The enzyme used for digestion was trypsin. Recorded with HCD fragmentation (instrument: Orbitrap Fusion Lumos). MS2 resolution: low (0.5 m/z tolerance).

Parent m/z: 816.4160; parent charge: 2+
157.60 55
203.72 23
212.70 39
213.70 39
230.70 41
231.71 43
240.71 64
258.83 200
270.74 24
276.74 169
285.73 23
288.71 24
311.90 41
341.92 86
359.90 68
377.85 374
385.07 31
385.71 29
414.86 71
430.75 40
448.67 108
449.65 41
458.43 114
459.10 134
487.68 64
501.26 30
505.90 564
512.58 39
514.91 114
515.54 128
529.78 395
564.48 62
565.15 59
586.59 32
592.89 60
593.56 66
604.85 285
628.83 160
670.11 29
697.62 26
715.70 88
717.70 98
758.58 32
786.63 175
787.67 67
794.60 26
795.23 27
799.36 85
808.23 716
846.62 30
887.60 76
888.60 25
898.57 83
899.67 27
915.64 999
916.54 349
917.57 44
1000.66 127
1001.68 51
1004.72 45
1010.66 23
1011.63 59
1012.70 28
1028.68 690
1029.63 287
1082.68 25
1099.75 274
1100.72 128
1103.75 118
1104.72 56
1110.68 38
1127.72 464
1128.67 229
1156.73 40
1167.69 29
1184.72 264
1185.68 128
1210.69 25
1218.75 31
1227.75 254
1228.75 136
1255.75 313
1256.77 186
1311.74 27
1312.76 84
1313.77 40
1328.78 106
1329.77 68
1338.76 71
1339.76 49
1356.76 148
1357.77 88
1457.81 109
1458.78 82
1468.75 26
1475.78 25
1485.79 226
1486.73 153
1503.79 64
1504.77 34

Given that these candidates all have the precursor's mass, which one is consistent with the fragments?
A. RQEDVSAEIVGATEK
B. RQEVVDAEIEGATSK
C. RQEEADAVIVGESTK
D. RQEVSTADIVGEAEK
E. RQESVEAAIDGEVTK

RQEDVSAEIVGATEK, option A. Counting the matched b and y ions gives 22 for A, 3 for B, 5 for C, 9 for D and 6 for E.

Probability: 0.99
Fragment ions: b8 915.64, b9 1028.68, b9-H2O²⁺ 505.90, b10 1127.72, b8 iso1 916.54, b12 1255.75, b9 iso1 1029.63, b11 1184.72, a12 1227.75, b10 iso1 1128.67, b14 1485.79, b12 iso1 1256.77, b7 786.63, b14 iso1 1486.73, b13 1356.76, b11 iso1 1185.68, a9 1000.66, y11 1103.75, b9²⁺ 514.91, b8²⁺ 458.43, y14-H2O or a14 1457.81, a13 1328.78, y7 717.70, b13 iso1 1357.77, b8-NH3 898.57, b13-H2O 1338.76, b7 iso1 787.67, b9-NH3 1011.63, y11 iso1 1104.72, y10 1004.72, a11 1156.73, b10-NH3 1110.68, y12 1218.75, y8 846.62, b11-NH3 1167.69, b9-NH3 iso1 1012.70, b14-NH3 1468.75, y14 1475.78, b9-H2O 1010.66